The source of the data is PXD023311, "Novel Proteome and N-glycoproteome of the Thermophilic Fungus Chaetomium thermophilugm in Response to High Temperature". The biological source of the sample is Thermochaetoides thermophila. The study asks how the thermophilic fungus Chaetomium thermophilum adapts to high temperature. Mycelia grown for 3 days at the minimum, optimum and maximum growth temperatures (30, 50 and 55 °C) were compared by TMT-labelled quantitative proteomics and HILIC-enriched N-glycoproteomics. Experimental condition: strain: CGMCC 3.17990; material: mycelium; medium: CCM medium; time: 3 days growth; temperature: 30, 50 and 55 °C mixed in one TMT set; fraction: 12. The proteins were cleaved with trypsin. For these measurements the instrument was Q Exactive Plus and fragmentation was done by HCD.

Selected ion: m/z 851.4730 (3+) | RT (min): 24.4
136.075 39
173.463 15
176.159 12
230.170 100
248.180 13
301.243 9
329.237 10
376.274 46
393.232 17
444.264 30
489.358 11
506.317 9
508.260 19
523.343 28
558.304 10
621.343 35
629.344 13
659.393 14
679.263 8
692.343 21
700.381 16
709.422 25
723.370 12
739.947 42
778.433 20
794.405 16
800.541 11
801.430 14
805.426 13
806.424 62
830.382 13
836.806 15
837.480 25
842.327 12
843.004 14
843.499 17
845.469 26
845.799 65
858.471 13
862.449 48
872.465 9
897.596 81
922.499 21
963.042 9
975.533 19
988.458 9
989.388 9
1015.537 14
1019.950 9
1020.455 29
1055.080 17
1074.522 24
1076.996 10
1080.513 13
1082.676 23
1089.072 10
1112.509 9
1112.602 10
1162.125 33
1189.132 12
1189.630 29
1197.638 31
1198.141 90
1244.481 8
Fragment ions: -
Call: not identified
Measured neutral mass: 2551.397 Da